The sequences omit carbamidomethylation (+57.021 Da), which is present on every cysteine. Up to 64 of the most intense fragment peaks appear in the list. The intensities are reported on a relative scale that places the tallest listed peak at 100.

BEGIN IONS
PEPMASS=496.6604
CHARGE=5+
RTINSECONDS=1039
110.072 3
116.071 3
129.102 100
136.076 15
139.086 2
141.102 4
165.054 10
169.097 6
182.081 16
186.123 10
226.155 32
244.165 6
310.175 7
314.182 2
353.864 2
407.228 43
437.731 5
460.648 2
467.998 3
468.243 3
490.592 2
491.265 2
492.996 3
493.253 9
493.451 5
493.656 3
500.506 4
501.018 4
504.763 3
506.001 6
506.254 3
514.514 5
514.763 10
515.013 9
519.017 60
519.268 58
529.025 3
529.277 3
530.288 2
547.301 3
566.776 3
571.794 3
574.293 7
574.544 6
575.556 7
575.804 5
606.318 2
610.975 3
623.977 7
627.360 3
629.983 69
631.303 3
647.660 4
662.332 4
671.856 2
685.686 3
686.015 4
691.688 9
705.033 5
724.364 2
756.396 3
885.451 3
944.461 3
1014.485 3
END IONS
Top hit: GKGSMRDKAKEEELRKGGDPKY - 60%; else other - 40%
Precursor neutral mass: 2478.266 Da
Matched peaks:
  136.076 imm. Y
  169.097 b2-NH3
  182.081 y1
  186.123 b2
  310.175 y2
  353.864 b10+++
  407.228 y3
  493.253 p-NH3^5
  493.451 p-NH3^5 isotope
  493.656 p-NH3^5 2nd isotope
  530.288 b10++
  691.688 b19+++

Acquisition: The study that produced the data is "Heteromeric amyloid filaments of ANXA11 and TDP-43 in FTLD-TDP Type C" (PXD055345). The sample is from Homo sapiens. Protease: chymotrypsin. Spectra from Q Exactive Plus, fragmentation method HCD.